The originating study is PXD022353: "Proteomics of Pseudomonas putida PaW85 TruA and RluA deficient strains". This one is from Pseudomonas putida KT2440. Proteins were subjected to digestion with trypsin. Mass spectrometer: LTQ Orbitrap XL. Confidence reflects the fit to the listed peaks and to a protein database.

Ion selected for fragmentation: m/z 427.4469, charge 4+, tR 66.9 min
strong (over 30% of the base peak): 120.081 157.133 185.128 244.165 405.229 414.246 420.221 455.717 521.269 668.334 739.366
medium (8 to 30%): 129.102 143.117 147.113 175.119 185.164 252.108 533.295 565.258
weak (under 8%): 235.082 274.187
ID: NHPNVHPNMTC(+57.02)MVR (confidence 0.90)
PTMs: carbamidomethylation on C11; Molecular formula: C69H111N25O20S3; Theoretical neutral mass: 1705.7599 Da; Explained intensity: 20%; Bond coverage: 6 of 13; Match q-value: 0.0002; Protein: Mechanosensing system component YbdG (mscMB, Q88ED2); Neutral mass: 1705.758 Da
Ion assignments: {"175.119": "y1", "235.082": "b2-NH3", "252.108": "b2", "274.187": "y2", "405.229": "y3", "455.717": "b8^2", "565.258": "y4"}